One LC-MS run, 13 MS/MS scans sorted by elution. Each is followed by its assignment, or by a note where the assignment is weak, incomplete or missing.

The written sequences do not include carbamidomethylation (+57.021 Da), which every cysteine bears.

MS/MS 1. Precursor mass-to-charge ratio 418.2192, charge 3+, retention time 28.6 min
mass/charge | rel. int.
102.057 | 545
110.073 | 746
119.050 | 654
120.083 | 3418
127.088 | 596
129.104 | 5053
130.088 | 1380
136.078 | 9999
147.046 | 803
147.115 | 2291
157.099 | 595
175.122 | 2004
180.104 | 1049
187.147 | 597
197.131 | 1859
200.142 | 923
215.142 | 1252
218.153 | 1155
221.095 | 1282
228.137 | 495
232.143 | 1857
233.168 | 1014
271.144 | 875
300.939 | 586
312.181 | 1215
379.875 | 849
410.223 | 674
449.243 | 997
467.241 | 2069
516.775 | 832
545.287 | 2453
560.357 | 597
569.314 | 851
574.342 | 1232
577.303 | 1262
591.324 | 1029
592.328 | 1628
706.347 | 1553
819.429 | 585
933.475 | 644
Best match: YGVNLEQHHR
Reliability: strong, 90%
Mods: none
Share of listed intensity explained: 58%
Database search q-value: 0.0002
Marked peaks: 175.122 (y1), 312.181 (y2), 449.243 (y3), 577.303 (y4), 706.347 (y5), 819.429 (y6), 410.223 (y6++), 933.475 (y7), 467.241 (y7++), 516.775 (y8++), 545.287 (y9++), 221.095 (b2), 129.104 (GV-CO internal), 157.099 (GV internal), 200.142 (NL-CO internal), 228.137 (NL internal), 271.144 (GVN internal), 102.057 (E immonium), 110.073 (H immonium), 136.078 (Y immonium)

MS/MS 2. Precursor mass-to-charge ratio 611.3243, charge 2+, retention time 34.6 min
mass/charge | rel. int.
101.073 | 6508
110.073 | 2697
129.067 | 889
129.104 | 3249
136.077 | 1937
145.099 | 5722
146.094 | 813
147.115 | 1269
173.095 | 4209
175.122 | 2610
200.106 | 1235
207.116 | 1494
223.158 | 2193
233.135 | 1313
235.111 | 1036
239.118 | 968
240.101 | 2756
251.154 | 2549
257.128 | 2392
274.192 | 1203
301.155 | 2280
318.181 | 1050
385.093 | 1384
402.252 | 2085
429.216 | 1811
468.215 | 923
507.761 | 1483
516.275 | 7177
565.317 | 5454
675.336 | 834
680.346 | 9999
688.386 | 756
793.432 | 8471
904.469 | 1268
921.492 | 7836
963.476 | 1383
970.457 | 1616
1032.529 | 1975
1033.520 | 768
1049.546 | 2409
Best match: TAQQIDYQVR
Reliability: very strong, 99%
Mods: none
Share of listed intensity explained: 71%
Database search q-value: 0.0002
Taxon: Carnobacterium maltaromaticum
Marked peaks: 175.122 (y1), 274.192 (y2), 402.252 (y3), 565.317 (y4), 680.346 (y5), 793.432 (y6), 921.492 (y7), 1049.546 (y8), 173.095 (b2), 301.155 (b3), 429.216 (b4), 904.469 (y7-NH3), 1032.529 (y8-NH3), 516.275 (y8-H2O++), 145.099 (a2), 200.106 (AQ internal), 257.128 (QQ internal), 101.073 (Q immonium), 136.077 (Y immonium)

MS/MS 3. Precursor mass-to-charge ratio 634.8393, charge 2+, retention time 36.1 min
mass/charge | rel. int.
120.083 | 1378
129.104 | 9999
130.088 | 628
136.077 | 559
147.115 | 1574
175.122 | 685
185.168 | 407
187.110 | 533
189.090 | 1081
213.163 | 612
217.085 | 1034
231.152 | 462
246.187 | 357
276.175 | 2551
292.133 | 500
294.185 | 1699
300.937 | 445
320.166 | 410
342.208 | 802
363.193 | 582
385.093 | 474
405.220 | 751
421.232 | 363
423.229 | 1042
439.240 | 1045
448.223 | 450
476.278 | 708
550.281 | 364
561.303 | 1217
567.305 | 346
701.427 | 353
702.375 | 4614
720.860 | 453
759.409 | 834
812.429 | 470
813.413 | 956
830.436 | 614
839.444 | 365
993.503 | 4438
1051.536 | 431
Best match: FKYQPELSEK
Reliability: very strong, 99%
Mods: none
Share of listed intensity explained: 65%
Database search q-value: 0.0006
Taxon: Carnobacterium maltaromaticum
Marked peaks: 147.115 (y1), 363.193 (y3), 476.278 (y4), 702.375 (y6), 830.436 (y7), 561.303 (y9++), 276.175 (b2), 439.240 (b3), 567.305 (b4), 129.104 (y1-H2O), 130.088 (y1-NH3), 812.429 (y7-H2O), 813.413 (y7-NH3), 421.232 (b3-H2O), 189.090 (SE-CO internal), 217.085 (SE internal), 292.133 (YQ internal), 120.083 (F immonium), 136.077 (Y immonium)

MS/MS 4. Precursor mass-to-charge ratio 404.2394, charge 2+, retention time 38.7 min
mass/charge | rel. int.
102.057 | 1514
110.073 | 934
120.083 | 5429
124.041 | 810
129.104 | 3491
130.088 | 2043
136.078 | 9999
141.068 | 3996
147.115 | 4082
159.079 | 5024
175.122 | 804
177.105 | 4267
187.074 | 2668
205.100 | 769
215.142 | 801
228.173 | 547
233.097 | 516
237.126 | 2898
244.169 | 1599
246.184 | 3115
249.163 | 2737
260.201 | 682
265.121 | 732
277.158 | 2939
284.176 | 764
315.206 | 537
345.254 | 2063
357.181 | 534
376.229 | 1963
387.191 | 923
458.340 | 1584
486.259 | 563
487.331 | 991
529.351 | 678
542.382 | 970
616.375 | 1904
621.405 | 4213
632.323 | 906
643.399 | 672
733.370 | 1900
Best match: GEYLVVK
Reliability: very strong, 99%
Mods: none
Share of listed intensity explained: 57%
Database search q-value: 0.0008
Taxon: Carnobacterium maltaromaticum
Marked peaks: 147.115 (y1), 246.184 (y2), 345.254 (y3), 458.340 (y4), 621.405 (y5), 187.074 (b2), 129.104 (y1-H2O), 130.088 (y1-NH3), 228.173 (y2-H2O), 159.079 (a2), 249.163 (YL-CO internal), 277.158 (YL internal), 376.229 (YLV internal), 102.057 (E immonium), 136.078 (Y immonium)

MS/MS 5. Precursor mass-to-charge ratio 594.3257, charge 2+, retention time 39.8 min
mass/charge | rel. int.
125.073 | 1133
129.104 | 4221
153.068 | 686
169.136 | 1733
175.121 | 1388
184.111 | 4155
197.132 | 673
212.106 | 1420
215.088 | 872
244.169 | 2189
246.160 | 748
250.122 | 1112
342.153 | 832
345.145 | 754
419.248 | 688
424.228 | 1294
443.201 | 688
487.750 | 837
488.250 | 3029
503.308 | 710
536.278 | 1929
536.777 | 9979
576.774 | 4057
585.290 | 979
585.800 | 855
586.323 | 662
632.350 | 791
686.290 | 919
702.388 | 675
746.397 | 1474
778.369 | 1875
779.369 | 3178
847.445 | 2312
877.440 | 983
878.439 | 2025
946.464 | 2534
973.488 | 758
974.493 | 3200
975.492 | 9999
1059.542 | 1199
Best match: KIEDLVDEAR
Reliability: strong, 90%
Mods: none
Share of listed intensity explained: 8%
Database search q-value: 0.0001
Taxon: Carnobacterium maltaromaticum
Marked peaks: 175.121 (y1), 246.160 (y2), 702.388 (y6), 946.464 (y8), 1059.542 (y9)

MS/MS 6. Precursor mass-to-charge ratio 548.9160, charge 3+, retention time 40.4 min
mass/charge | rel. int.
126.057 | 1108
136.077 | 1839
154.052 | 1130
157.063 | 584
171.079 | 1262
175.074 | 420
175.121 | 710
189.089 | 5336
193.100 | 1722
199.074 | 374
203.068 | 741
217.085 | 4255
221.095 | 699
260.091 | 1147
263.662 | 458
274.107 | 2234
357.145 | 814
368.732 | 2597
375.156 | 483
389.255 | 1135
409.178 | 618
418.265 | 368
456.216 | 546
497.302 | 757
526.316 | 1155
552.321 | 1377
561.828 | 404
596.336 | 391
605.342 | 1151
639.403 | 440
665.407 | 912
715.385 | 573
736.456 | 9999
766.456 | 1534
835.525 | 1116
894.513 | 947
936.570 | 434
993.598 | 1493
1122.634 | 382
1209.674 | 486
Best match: MDWYYQGDRGPEK
Reliability: weak, 60%
Close rivals: other (weak, 40%)
Marked peaks: 136.077 (Y immonium)

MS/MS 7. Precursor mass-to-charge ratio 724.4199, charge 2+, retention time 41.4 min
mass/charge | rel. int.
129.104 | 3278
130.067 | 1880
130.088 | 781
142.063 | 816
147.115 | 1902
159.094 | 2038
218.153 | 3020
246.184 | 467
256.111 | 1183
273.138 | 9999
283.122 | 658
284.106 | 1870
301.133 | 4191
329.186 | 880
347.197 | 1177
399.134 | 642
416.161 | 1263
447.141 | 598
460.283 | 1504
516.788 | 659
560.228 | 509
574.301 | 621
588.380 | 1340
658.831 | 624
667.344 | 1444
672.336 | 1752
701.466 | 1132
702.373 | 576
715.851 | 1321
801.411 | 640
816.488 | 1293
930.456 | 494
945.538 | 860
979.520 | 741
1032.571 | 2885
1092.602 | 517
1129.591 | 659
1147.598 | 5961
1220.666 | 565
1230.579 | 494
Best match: KVQLYVENEVVK
Reliability: strong, 90%
Mods: none
Share of listed intensity explained: 13%
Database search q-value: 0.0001
Taxon: Carnobacterium maltaromaticum
Marked peaks: 147.115 (y1), 246.184 (y2), 979.520 (y8), 1092.602 (y9), 1220.666 (y10), 129.104 (y1-H2O), 130.088 (y1-NH3)
Probable co-eluting peptide: NWDSEDIKIEAK/2 at m/z 724.37, with 218.153 (y2), 301.133 (b2), 347.197 (y3), 416.161 (b3), 460.283 (y4), 588.380 (y5), 701.466 (y6), 816.488 (y7), 945.538 (y8), 1032.571 (y9), 1147.598 (y10), 1230.579 (b10)

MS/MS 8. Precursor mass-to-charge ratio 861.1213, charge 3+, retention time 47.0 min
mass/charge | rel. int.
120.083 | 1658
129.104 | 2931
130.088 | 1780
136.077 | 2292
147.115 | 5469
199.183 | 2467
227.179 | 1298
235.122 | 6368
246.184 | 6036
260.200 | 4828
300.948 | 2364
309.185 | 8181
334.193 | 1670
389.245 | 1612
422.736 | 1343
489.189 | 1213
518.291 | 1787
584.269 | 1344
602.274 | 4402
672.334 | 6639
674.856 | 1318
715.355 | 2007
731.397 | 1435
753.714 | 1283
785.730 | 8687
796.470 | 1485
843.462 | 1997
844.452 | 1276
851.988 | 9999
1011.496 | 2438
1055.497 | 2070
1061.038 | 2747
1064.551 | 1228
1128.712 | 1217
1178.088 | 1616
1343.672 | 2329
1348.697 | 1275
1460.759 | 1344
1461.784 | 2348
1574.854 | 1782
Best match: IIPHVYSSIIDPETGDTRPEDVK
Reliability: strong, 90%
Mods: none
Share of listed intensity explained: 44%
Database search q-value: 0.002
Taxon: Carnobacterium maltaromaticum
Marked peaks: 147.115 (y1), 246.184 (y2), 844.452 (y7), 422.736 (y7++), 1343.672 (y12), 672.334 (y12++), 1011.496 (y18++), 1061.038 (y19++), 1178.088 (y21++), 785.730 (y21+++), 227.179 (b2), 129.104 (y1-H2O), 130.088 (y1-NH3), 199.183 (a2), 334.193 (PHV internal), 136.077 (Y immonium)

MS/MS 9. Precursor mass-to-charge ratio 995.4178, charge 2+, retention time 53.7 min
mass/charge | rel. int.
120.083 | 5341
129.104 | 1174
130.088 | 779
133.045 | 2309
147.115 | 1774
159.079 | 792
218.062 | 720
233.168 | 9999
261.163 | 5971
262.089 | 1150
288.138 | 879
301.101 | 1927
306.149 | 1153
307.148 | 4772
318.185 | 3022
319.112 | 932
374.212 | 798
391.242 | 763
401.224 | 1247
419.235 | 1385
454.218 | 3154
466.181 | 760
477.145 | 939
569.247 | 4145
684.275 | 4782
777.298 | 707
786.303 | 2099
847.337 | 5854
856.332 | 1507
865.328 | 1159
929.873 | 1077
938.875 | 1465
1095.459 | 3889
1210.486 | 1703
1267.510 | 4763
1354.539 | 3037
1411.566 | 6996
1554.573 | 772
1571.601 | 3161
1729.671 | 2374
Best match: IFGTCGSGDTFYDDFCK
Reliability: very strong, 99%
Mods: only the fixed ones
Share of listed intensity explained: 97%
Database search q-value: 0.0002
Taxon: Carnobacterium maltaromaticum
Marked peaks: 147.115 (y1), 307.148 (y2), 454.218 (y3), 569.247 (y4), 684.275 (y5), 847.337 (y6), 1095.459 (y8), 1210.486 (y9), 1267.510 (y10), 1354.539 (y11), 1411.566 (y12), 1571.601 (y13), 786.303 (y13++), 1729.671 (y15), 938.875 (y16++), 261.163 (b2), 318.185 (b3), 419.235 (b4), 129.104 (y1-H2O), 130.088 (y1-NH3), 1554.573 (y13-NH3), 777.298 (y13-H2O++), 856.332 (y15-H2O++), 929.873 (y16-H2O++), 401.224 (b4-H2O), 233.168 (a2), 391.242 (a4), 159.079 (GT internal), 218.062 (CG internal), 262.089 (TC internal), 288.138 (FGT-H2O internal), 301.101 (GTC-H2O internal), 306.149 (FGT internal), 319.112 (GTC internal), 466.181 (FGTC internal), 120.083 (F immonium), 133.045 (C(cam) immonium)

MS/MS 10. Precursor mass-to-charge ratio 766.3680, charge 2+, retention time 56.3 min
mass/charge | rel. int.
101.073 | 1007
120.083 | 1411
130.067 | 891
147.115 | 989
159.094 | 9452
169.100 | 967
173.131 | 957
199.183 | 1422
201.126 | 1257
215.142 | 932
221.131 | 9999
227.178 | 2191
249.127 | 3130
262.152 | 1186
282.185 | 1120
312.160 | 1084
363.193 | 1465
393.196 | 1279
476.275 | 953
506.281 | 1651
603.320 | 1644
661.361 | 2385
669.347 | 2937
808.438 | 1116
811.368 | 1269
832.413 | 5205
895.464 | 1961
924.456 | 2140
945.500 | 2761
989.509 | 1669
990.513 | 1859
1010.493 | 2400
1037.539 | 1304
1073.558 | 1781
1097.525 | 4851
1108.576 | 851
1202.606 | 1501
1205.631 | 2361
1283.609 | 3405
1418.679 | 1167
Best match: TFWSDSFGQLTDK
Reliability: very strong, 99%
Mods: none
Share of listed intensity explained: 52%
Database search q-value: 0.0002
Taxon: Carnobacterium maltaromaticum
Marked peaks: 147.115 (y1), 363.193 (y3), 476.275 (y4), 661.361 (y6), 808.438 (y7), 895.464 (y8), 1010.493 (y9), 1097.525 (y10), 1283.609 (y11), 249.127 (b2), 221.131 (a2), 215.142 (LT internal), 101.073 (Q immonium), 120.083 (F immonium), 159.094 (W immonium)
Probable co-eluting peptide: ISEEQLYYLMSR/2 at m/z 766.39, with 201.126 (b2), 262.152 (y2), 393.196 (y3), 506.281 (y4), 669.347 (y5), 832.413 (y6), 945.500 (y7), 1073.558 (y8), 1202.606 (y9), 1418.679 (y11)

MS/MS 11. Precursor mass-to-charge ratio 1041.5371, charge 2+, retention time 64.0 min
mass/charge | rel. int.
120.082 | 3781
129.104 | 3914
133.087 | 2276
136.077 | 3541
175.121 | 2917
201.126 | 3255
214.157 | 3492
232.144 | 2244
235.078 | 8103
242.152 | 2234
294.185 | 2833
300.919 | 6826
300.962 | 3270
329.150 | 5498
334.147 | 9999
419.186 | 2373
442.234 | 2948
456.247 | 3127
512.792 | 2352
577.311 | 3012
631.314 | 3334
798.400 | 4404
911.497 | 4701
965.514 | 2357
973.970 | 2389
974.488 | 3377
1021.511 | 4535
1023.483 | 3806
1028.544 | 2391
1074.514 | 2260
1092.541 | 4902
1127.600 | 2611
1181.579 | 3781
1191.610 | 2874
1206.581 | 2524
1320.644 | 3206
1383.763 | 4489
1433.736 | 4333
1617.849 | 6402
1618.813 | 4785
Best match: TVYDGILEVASEEALLM(+15.99)GR
Reliability: strong, 90%
Mods: oxidation on M17
Share of listed intensity explained: 26%
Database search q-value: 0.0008
Taxon: Carnobacterium maltaromaticum
Marked peaks: 175.121 (y1), 232.144 (y2), 1021.511 (y9), 1092.541 (y10), 1191.610 (y11), 1320.644 (y12), 1433.736 (y13), 201.126 (b2), 1028.544 (y10-CH4SO), 1074.514 (y10-H2O), 631.314 (b6-H2O), 136.077 (Y immonium)

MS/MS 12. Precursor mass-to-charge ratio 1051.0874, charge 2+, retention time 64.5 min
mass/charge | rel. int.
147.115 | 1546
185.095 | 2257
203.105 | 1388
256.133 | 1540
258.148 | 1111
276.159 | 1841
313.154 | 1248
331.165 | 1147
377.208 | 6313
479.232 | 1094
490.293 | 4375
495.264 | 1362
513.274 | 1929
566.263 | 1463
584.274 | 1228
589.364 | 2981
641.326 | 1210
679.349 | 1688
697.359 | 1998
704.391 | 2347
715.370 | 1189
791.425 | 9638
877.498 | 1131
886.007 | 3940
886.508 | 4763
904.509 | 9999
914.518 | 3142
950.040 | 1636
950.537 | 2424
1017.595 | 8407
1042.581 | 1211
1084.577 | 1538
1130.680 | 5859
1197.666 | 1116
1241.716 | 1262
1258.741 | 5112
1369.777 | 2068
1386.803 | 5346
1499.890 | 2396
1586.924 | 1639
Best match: TTAGPSSLQQLIISDVLTEK
Reliability: very strong, 99%
Mods: none
Share of listed intensity explained: 94%
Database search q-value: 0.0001
Taxon: Carnobacterium maltaromaticum
Marked peaks: 147.115 (y1), 276.159 (y2), 377.208 (y3), 490.293 (y4), 589.364 (y5), 704.391 (y6), 791.425 (y7), 904.509 (y8), 1017.595 (y9), 1130.680 (y10), 1258.741 (y11), 1386.803 (y12), 1499.890 (y13), 1586.924 (y14), 886.007 (y16++), 914.518 (y17++), 950.040 (y18++), 203.105 (b2), 331.165 (b4), 715.370 (b8), 1084.577 (b11), 1197.666 (b12), 258.148 (y2-H2O), 1241.716 (y11-NH3), 1369.777 (y12-NH3), 877.498 (y16-NH3++), 185.095 (b2-H2O), 256.133 (b3-H2O), 313.154 (b4-H2O), 584.274 (b7-H2O), 697.359 (b8-H2O), 1042.581 (precursor-NH3++), 513.274 (PSSLQ internal), 886.508 (y16++ isotope), 950.537 (y18++ isotope)

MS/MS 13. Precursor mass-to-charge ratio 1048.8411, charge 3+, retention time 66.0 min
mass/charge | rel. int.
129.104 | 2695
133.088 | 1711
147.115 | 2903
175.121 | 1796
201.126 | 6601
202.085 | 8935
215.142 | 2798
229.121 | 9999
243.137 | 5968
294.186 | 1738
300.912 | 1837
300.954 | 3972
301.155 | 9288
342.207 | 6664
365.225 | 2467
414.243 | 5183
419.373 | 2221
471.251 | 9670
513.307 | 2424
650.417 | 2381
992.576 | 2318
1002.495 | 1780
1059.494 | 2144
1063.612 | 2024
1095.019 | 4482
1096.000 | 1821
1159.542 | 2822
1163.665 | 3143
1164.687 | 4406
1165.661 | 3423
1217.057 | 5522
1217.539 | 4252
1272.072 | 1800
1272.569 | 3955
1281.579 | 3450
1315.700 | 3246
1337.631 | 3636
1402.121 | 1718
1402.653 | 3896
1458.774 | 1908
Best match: DIIELQDEANDASDFMESVKEDIFKDK
Reliability: strong, 90%
Mods: none
Share of listed intensity explained: 47%
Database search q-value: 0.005
Marked peaks: 147.115 (y1), 1059.494 (y18++), 1095.019 (y19++), 1159.542 (y20++), 1217.057 (y21++), 1337.631 (y23++), 229.121 (b2), 342.207 (b3), 471.251 (b4), 129.104 (y1-H2O), 1272.072 (y22-H2O++), 1272.569 (y22-NH3++), 201.126 (a2), 215.142 (IE-CO internal), 243.137 (IE internal)

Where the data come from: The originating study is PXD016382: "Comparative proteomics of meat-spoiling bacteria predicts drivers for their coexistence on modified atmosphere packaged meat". Recorded for this sample: material: bacterial cells; medium: meat simulation medium; time: exponential growth phase. Protein cleavage by trypsin. Mass spectrometer: Q Exactive HF-X. Fragmentation method: HCD.